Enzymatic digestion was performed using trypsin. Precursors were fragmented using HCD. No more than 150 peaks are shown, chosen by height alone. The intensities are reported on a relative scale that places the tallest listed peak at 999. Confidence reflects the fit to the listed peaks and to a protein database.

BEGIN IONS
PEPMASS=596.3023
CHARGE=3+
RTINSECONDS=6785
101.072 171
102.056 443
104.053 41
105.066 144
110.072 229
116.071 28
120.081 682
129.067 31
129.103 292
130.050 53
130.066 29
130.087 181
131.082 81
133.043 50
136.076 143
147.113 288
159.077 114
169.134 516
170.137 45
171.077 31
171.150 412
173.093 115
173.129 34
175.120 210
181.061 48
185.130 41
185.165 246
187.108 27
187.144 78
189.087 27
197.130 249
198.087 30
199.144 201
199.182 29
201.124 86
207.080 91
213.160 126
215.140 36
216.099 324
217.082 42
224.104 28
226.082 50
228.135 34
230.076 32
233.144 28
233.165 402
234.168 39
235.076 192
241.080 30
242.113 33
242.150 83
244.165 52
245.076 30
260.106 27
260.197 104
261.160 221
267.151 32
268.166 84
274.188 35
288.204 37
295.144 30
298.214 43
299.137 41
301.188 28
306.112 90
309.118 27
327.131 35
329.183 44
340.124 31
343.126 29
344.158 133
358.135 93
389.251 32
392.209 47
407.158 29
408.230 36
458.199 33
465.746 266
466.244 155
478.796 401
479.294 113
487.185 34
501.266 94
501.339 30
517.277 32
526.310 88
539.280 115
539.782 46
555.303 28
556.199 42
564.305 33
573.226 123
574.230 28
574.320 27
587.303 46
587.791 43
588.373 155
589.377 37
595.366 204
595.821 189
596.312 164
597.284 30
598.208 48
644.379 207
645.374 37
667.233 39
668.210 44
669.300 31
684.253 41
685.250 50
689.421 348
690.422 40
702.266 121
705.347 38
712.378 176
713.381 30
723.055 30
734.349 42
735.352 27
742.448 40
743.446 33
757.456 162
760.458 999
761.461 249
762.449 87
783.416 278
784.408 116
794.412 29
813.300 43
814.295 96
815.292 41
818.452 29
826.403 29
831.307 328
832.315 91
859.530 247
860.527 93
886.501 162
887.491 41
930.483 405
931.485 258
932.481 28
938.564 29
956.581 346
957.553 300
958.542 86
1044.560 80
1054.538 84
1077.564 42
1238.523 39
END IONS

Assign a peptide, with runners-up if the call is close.
SQQNDEEPVATSQLLK (secure, 99%)

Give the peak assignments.
101.072 = imm. Q; 102.056 = imm. E; 129.103 = y1-H2O; 130.087 = y1-NH3; 147.113 = y1; 187.144 = y3++; 198.087 = b2-H2O; 216.099 = b2; 260.197 = y2; 268.166 = int PVA; 327.131 = b3-NH3; 329.183 = int SQL; 344.158 = b3; 358.135 = int QND; 458.199 = b4; 478.796 = y9++; 479.294 = y9++ isotope; 501.339 = y4; 556.199 = b5-NH3; 573.226 = b5; 574.230 = b5 isotope; 588.373 = y5; 589.377 = y5 isotope; 684.253 = b6-H2O; 685.250 = b6-NH3; 689.421 = y6; 690.422 = y6 isotope; 702.266 = b6; 742.448 = y7-H2O; 743.446 = y7-H2O isotope; 760.458 = y7; 761.461 = y7 isotope; 813.300 = b7-H2O; 814.295 = b7-NH3; 815.292 = b7-NH3 isotope; 831.307 = b7; 832.315 = b7 isotope; 859.530 = y8; 860.527 = y8 isotope; 938.564 = y9-H2O; 956.581 = y9

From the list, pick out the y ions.
y1, y2, y3, y4, y5, y6, y7, y8 and y9.

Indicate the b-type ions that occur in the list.
b2, b3, b4, b5, b6 and b7.